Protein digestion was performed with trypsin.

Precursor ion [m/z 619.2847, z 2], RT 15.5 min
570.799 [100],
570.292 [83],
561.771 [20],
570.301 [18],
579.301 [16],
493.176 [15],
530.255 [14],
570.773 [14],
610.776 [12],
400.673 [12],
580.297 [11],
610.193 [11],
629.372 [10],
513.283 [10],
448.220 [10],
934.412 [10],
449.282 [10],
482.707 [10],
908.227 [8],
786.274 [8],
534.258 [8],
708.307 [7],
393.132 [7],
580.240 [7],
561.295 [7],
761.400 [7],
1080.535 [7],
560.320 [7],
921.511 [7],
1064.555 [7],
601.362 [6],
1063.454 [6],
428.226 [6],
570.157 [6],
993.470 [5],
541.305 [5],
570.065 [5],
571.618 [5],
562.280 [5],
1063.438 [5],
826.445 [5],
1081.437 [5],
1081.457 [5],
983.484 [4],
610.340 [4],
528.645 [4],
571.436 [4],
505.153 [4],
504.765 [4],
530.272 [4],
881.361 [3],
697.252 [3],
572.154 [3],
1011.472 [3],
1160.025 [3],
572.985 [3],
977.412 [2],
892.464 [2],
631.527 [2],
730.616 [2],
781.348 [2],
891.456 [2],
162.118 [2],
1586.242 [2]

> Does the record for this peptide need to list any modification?
Yes; phosphorylation on S6.

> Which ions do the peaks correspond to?
y4: 530.255
y5 +S[+79.9663]: 697.252
y9: 1081.457
b4: 428.226
b5 +L: 541.305
b6 +S[+79.9663]: 708.307
b8 +PE: 934.412
b9 +E: 1063.438
y9-H3PO4: 983.484
b6-H3PO4: 610.340
prec-H3PO4++: 570.292
prec-NH3++: 610.776
prec-H3PO4++ isotope: 570.799

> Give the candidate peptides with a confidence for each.
RAAELS[+79.9663]PEER
Reliability: very high, 99%

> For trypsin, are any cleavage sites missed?
1 left uncut: after R1.

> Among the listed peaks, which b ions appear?
b4, b5, b6, b8 and b9.